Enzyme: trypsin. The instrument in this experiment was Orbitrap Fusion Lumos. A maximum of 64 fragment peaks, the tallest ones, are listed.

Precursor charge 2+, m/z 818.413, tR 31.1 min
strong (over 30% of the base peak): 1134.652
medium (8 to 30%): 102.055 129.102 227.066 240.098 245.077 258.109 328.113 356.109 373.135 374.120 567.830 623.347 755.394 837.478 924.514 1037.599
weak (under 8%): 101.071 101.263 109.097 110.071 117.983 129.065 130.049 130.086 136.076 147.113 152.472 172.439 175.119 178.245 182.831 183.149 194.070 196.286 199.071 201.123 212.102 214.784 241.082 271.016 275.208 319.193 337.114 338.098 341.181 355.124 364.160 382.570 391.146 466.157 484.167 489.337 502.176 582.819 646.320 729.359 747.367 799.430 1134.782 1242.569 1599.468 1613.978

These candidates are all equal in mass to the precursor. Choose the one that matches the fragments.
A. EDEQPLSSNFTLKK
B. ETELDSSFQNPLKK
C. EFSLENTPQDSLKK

It is A, EDEQPLSSNFTLKK. Matched b and y fragment ions: 11 for A, 2 for B and 2 for C.

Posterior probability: 0.99
What each peak is: 101.071 immonium Q, 102.055 a1, 129.102 y1-H2O, 130.086 y1-NH3, 147.113 y1, 201.123 internal LS, 227.066 b2-H2O, 240.098 internal EQ-H2O, 245.077 b2, 258.109 internal EQ, 275.208 y2, 355.124 internal DEQ-H2O, 356.109 b3-H2O, 373.135 internal DEQ, 374.120 b3, 484.167 b4-H2O, 489.337 y4, 502.176 b4, 567.830 y10^2, 623.347 y11-NH3^2, 646.320 internal PLSSNF, 837.478 y7, 924.514 y8, 1037.599 y9, 1134.652 y10